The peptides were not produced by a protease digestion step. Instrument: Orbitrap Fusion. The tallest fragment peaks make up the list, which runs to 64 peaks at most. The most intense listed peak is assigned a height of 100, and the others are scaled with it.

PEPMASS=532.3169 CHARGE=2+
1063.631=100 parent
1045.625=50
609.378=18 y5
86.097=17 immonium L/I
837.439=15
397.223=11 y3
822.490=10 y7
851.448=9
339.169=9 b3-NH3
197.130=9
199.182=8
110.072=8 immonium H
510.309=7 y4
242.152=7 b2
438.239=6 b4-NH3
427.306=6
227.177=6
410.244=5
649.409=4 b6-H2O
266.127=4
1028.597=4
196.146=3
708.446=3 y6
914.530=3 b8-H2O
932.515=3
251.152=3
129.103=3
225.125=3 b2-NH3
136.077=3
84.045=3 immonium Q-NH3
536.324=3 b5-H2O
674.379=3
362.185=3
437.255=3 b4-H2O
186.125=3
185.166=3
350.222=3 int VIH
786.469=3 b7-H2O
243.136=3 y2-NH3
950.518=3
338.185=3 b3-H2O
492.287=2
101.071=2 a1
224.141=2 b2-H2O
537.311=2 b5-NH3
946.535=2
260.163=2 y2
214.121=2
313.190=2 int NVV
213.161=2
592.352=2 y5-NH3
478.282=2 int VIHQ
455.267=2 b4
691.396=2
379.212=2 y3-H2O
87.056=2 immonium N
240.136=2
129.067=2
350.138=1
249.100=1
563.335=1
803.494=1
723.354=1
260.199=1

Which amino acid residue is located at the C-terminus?
L/I = leucine or isoleucine.

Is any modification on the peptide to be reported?
None.

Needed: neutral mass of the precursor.
1062.619 Da, which is the difference m/z − 1.00728 multiplied by 2.

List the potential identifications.
QLNVVIHQL
Probability correct: 99%